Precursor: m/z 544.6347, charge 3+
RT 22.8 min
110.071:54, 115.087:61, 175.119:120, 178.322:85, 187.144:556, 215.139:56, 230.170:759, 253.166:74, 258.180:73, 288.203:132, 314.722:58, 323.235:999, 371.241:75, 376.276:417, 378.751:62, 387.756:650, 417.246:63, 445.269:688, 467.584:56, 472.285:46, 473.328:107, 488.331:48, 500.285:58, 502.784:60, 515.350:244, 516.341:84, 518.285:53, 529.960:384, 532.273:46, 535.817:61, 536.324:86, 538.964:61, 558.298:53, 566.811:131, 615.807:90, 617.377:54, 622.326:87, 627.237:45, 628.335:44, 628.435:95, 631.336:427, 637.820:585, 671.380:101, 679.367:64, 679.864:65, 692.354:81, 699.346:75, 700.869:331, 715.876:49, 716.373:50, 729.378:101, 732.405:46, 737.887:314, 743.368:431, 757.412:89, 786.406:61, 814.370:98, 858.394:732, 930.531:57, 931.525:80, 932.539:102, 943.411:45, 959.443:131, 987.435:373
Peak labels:
y1 +K(+229.16)	376.276
y3^2 +LR	323.235
y4^2 +E	387.756
y5^2 +D	445.269
y6^2 +D	502.784
y7^2 +Q	566.811
y8^2 +E	631.336
b2 +TL	215.139
b3 +R	371.241
b4 +E	500.285
b5 +Q	628.335
b6 +D	743.368
b7 +D	858.394
b8 +E	987.435
y2-NH3	515.350
y2-NH3^2	258.180
y3-NH3	628.435
y3-NH3^2	314.722
y4-H2O^2	378.751
y7-NH3^2	558.298
y8-H2O^2	622.326
y9-NH3^2	700.869
y10-NH3^2	757.412
a2	187.144
a4	472.285
a8	959.443
precursor-NH3^3	538.964
tag ion	230.170
Peptide: TLREQDDELRK(+229.16)
Match confidence: 99%
Chemical formula: C65[13C]4H119N20[15N]O24
Precursor error: -1.1 ppm
Protein: Plakophilin-3 (PKP3, Q9Y446)
Measured neutral mass: 1630.882 Da
Residues whose order the peaks leave open: T1-L2, L9-R10

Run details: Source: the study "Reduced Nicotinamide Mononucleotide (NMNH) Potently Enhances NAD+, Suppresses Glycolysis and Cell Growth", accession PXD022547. The sample was sourced from Homo sapiens. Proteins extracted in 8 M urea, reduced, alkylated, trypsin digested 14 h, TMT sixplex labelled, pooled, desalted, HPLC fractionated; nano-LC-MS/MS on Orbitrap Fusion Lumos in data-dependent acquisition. Experimental condition: material: cultured cells. The digestion used trypsin. Acquisition: HCD on Orbitrap Fusion Lumos.